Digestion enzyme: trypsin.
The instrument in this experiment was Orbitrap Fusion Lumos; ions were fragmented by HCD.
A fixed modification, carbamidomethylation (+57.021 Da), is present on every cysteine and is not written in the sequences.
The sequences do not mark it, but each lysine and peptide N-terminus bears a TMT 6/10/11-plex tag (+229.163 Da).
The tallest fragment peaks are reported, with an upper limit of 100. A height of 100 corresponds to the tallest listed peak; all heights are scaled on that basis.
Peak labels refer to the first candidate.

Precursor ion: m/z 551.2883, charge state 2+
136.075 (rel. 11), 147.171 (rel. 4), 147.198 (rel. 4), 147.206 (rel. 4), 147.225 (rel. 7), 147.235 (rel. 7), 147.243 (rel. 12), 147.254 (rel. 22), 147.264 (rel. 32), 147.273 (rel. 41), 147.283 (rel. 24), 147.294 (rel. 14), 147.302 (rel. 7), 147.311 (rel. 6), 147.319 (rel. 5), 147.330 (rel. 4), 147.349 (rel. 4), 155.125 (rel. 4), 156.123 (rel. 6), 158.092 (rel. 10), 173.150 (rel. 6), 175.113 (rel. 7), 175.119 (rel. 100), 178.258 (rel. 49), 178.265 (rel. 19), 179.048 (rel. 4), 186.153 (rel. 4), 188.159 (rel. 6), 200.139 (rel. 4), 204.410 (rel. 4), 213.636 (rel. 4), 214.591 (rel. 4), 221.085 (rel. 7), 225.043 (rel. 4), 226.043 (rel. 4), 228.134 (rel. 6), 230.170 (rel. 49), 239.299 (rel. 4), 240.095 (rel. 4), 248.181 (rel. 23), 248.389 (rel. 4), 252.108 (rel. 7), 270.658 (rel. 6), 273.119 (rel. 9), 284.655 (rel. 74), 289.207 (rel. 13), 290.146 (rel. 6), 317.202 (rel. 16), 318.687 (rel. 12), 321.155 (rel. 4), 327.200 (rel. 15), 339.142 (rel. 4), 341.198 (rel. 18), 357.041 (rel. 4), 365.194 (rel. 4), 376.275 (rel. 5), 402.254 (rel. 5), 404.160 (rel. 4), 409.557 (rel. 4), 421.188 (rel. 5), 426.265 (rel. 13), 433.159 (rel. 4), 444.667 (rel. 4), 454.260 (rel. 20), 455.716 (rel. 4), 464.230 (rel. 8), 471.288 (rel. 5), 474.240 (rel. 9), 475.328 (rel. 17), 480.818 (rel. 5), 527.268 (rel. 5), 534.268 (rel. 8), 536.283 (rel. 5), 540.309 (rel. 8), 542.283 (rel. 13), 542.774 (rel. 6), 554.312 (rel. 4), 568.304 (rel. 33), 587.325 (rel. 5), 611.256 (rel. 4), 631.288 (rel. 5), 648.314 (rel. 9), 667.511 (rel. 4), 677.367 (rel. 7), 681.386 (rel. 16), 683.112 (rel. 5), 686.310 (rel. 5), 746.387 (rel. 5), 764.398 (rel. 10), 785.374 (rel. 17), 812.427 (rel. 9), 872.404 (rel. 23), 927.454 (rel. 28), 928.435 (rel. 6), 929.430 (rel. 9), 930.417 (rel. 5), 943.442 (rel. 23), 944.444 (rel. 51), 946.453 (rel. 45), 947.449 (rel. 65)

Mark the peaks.
ion	m/z
y1 +R	175.119
y2 +D	290.146
y3 +M	421.188
y4 +L	534.268
y5 +N	648.314
y6 +H	785.374
b1 +S	317.202
b2 +H	454.260
b3 +N	568.304
b4 +L	681.386
b4²⁺	341.198
b5 +M	812.427
b6 +D	927.454
b6²⁺	464.230
y1-NH3	158.092
y2-NH3	273.119
y3-NH3	404.160
y5-NH3	631.288
b6-NH3²⁺	455.716
a1	289.207
a2	426.265
a3	540.309
precursor-H2O²⁺	542.283
precursor-NH3²⁺	542.774
int HNL	365.194
intact tag	230.170

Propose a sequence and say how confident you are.
1. SHNLMDR (99%)

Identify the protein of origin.
Zinc finger CCCH type, antiviral 1 (Zc3hav1, G3HH79), residues 190 to 196.

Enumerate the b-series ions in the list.
b1, b2, b3, b4, b5 and b6.